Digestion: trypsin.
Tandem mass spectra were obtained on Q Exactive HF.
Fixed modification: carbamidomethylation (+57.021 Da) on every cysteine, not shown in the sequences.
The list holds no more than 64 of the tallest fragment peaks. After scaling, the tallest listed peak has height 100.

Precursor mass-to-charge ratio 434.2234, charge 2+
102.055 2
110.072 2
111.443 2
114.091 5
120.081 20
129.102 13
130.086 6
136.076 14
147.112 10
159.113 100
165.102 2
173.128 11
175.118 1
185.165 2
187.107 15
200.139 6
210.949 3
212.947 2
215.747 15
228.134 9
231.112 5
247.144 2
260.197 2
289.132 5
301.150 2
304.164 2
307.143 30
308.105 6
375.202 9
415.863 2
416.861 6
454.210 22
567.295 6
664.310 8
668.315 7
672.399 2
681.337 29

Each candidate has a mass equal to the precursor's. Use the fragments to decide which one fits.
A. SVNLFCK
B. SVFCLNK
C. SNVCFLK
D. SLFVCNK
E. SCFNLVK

SVNLFCK, listed as A.

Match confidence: 99%
Interpreted peaks:
120.08  immonium F
129.10  y1-H2O
130.09  y1-NH3
147.11  y1
159.11  a2
187.11  b2
200.14  int NL-CO
228.13  int NL
289.13  y2-H2O
301.15  b3
307.14  y2
308.11  int FC
375.20  int NLF
454.21  y3
567.30  y4
664.31  y5-NH3
681.34  y5